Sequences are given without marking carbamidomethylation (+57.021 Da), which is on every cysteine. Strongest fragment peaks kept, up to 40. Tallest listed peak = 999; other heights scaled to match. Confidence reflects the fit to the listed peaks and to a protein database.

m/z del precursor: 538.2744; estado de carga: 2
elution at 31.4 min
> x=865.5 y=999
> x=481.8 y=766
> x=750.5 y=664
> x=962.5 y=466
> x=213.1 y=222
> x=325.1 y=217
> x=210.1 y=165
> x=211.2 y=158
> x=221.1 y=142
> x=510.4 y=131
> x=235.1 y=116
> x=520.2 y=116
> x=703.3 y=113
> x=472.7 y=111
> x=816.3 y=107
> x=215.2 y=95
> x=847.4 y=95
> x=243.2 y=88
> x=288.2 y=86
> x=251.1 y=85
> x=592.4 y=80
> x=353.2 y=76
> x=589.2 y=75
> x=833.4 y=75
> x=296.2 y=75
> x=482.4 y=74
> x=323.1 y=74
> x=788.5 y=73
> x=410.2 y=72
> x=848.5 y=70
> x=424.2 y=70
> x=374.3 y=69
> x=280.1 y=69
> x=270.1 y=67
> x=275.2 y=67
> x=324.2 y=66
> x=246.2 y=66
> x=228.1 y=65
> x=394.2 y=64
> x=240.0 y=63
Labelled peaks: y7+ (865.5) | y8++ (481.8) | y6+ (750.5) | y8+ (962.5) | b2+ (211.2) | b7+ (816.3) | y7-H2O+ (847.4) | y2-NH3+ (243.2) | y4+ (592.4) | a7+ (788.5) | y7-H2O++ (424.2) | y3+ (374.3)
Best candidate: LPDGTW(+31.99)NLK
Conf.: 0.90
Modifications: dioxidation on W6
Error: -0.3 ppm
Matched intensity: 57%
Protein match: Dual specificity tyrosine-phosphorylation-regulated kinase 1A (DYRK1A, Q13627)
Protein positions: 398-406
Organism: Homo sapiens
Precursor neutral mass: 1074.534 Da
Residues the ladder does not order: G4-T5, L8-K9

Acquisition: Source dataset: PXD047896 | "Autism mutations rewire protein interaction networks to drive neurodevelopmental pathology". The sample was prepared from Homo sapiens. Sample conditions: method: Orbitrap Fusion Lumos, label-free. The protease used was trypsin. Acquired with HCD fragmentation. Fragment tolerance: 0.5 m/z.